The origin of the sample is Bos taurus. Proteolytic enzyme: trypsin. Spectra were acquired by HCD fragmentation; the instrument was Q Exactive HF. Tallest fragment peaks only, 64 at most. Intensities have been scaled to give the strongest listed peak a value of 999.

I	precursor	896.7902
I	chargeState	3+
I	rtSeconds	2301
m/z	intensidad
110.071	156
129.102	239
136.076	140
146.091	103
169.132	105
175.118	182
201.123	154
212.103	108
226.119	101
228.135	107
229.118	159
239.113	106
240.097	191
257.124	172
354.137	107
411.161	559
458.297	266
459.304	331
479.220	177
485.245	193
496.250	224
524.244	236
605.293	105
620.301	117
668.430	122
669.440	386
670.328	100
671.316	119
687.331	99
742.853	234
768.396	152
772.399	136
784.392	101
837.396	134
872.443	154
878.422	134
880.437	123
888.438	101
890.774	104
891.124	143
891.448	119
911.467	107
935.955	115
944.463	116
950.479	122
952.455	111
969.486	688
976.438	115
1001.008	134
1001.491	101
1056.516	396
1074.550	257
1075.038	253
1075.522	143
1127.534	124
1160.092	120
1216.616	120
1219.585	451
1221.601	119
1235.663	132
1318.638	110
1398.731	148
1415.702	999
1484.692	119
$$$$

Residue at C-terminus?
The residue is arginine (R).

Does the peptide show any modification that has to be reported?
No reportable modification.

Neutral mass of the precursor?
Taking the proton mass 1.00728 off the m/z and then multiplying by 3 gives 2687.349 Da.

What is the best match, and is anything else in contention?
QQNGIFIQTDKPVYSPGQEVHFR (prob. 99%)

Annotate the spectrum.
ion	m/z
y12	1415.70
y8	969.49
b4-NH3	411.16
y10	1219.59
y9	1056.52
y18++	1074.55
b5-NH3	524.24
y8++	485.25
b2-NH3	240.10
y1	175.12
b2	257.12
internal EV	229.12
H immonium	110.07
internal EV-CO	201.12
y7	872.44
Y immonium	136.08
y13++	772.40
y17++	1001.01
b10-H2O	1127.53
y15++	880.44
y21++	1216.62
b6-NH3	671.32
y16++	944.46
y16-NH3++	935.96
y8-NH3	952.46
y11	1318.64
b8-H2O	911.47
b3-NH3	354.14
b2-H2O	239.11
precursor-H2O+++	890.77
b7-NH3	784.39
b18++	1001.49
b6-H2O	670.33

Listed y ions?
y1, y7, y8, y9, y10, y11, y12, y13, y15, y16, y17, y18 and y21.